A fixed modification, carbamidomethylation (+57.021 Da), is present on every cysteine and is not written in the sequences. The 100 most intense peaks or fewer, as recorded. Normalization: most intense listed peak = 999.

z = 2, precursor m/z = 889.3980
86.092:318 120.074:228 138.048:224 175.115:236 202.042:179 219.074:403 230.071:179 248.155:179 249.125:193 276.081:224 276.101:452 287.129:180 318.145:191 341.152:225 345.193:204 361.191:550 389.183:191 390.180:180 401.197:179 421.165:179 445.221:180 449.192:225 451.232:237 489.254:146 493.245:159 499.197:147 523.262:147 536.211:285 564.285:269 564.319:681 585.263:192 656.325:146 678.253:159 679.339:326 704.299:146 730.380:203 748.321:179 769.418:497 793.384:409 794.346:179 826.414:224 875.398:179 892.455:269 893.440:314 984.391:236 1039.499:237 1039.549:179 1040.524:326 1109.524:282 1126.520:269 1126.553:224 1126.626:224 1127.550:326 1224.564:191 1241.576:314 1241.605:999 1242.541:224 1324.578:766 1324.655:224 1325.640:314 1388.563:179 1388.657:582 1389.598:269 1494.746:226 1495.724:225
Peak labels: 564.32 -> y4, 679.34 -> y5, 1109.52 -> y9-17, 892.46 -> y7, 1126.52 -> y9, 1039.50 -> y8, 451.23 -> y3, 287.13 -> y2-17
Proposed peptides:
1. FDIEM(ox)SM(ox)RGDIFER: 90%
Mods: oxidation on M5 and oxidation on M7
Molecular formula: C75H116N20O26S2
Bond coverage: 6 of 13
Protein match: Neurolysin, mitochondrial (NLN, Q9BYT8)
Position in protein: 132-145
Stretches of unproven order: F1-M5, R8-G9, F12-R14

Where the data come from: The sample analysed here came from Homo sapiens. Sample details: strain: 201B7 induced pluripotent stem cell line (passage 32); material: cell lysate tryptic digest. The proteins had been digested by trypsin. The instrument in this experiment was TripleTOF 5600.